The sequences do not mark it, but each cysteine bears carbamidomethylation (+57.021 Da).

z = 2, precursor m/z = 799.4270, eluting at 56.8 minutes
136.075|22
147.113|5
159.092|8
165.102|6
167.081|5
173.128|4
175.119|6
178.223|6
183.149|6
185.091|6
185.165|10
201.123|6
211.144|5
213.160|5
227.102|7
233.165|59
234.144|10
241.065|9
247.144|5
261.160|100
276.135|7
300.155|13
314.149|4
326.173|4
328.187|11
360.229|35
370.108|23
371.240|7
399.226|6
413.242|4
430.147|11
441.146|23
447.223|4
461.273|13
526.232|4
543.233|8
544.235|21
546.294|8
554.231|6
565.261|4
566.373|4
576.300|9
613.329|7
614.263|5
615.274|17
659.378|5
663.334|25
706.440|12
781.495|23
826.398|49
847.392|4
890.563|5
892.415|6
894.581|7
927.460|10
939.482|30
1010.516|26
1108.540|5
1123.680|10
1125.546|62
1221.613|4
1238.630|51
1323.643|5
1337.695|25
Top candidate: LFVIDALYSDNISK
Certainty: confident
Other candidates: none in contention
Modified residues: none; Calculated mass: 1596.8399 Da; Precursor error: -0.3 ppm; Intensity explained: 65%; Bond coverage: 11 of 13; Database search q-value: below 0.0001; Source protein: Complex I assembly factor TMEM126B, mitochondrial (TMEM126B, Q8IUX1); Position in protein: 124-137; Observed mass: 1596.839 Da; Stretches of unproven order: L1-F2, N11-I12
Interpreted peaks: 147.11 (y1 +K) | 234.14 (y2 +S) | 461.27 (y4 +NI) | 576.30 (y5 +D) | 663.33 (y6 +S) | 826.40 (y7 +Y) | 939.48 (y8 +L) | 1010.52 (y9 +A) | 1125.55 (y10 +D) | 1238.63 (y11 +I) | 1337.70 (y12 +V) | 261.16 (b2 +LF) | 360.23 (b3 +V) | 659.38 (b6 +IDA) | 1221.61 (y11-NH3) | 233.17 (a2) | 173.13 (int(IS-CO)) | 185.17 (int(VI-CO)) | 201.12 (int(IS)) | 213.16 (int(VI)) | 247.14 (int(FV)) | 300.16 (int(IDA)) | 328.19 (int(VID)) | 399.23 (int(VIDA)) | 413.24 (int(IDAL)) | 136.08 (imm(Y))

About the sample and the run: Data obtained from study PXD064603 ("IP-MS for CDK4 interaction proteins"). Sample source (organism): Homo sapiens. The digest was prepared with trypsin. The fragmentation method was HCD, and the measurements were made on Orbitrap Fusion Lumos.